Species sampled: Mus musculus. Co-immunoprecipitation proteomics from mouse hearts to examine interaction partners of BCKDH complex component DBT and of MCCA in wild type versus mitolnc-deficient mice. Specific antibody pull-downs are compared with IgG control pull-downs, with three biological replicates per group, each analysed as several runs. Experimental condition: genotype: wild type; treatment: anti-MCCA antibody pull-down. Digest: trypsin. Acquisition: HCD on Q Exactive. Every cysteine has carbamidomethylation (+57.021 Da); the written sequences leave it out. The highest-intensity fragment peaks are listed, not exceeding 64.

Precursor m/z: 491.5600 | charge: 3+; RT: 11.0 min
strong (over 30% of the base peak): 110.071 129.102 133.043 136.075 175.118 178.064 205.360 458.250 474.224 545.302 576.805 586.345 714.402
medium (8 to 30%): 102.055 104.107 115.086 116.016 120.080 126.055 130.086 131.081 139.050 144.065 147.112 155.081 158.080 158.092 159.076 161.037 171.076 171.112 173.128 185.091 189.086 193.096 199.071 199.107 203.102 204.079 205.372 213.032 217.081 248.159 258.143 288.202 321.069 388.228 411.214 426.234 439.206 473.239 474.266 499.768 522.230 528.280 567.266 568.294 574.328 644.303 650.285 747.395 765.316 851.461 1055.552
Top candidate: CCPGFHQKPWR - 99%
Mods: only the fixed ones
Chemical formula: C65H93N21O15S2
Calculated mass: 1471.6601 Da
Explained intensity: 36%
Bond coverage: 8 of 10
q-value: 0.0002
Protein: Laminin subunit alpha-2 (Lama2, Q60675)
Position in protein: 317-327
Organism: Mus musculus
Annotated peaks:
576.805: y9++
175.118: y1
458.250: y3
110.071: H immonium
133.043: a1
714.402: y5
586.345: y4
426.234: y6++
120.080: F immonium
851.461: y6
528.280: y8++
321.069: b2
567.266: PGFHQ internal
499.768: y7++
158.092: y1-NH3
439.206: PGFH internal
568.294: y9-NH3++
1055.552: y8